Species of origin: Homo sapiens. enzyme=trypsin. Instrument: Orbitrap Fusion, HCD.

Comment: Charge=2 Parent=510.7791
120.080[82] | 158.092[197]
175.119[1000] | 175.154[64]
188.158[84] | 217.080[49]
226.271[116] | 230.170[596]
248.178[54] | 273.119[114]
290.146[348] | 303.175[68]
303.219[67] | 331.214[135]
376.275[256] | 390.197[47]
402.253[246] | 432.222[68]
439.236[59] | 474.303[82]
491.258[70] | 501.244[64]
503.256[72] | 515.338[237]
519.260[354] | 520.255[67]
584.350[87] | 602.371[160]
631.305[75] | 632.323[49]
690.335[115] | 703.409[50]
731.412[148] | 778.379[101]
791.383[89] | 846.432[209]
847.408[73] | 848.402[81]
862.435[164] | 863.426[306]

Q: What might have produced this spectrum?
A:
  (+229.16)-TALSEDR 0.99

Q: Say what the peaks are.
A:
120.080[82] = unknown | 158.092[197] = y1-17
175.119[1000] = y1 | 175.154[64] = unknown
188.158[84] = unknown | 217.080[49] = int SE
226.271[116] = unknown | 230.170[596] = cleaved tag
248.178[54] = unknown | 273.119[114] = y2-17
290.146[348] = y2 | 303.175[68] = unknown
303.219[67] = a1 | 331.214[135] = b1
376.275[256] = unknown | 390.197[47] = unknown
402.253[246] = b2 | 432.222[68] = unknown
439.236[59] = unknown | 474.303[82] = unknown
491.258[70] = unknown | 501.244[64] = unknown
503.256[72] = unknown | 515.338[237] = b3
519.260[354] = unknown | 520.255[67] = unknown
584.350[87] = unknown | 602.371[160] = b4
631.305[75] = unknown | 632.323[49] = unknown
690.335[115] = y6 | 703.409[50] = unknown
731.412[148] = b5 | 778.379[101] = unknown
791.383[89] = unknown | 846.432[209] = b6
847.408[73] = unknown | 848.402[81] = unknown
862.435[164] = unknown | 863.426[306] = unknown

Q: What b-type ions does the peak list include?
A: b1, b2, b3, b4, b5 and b6.

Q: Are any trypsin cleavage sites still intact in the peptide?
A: No, none.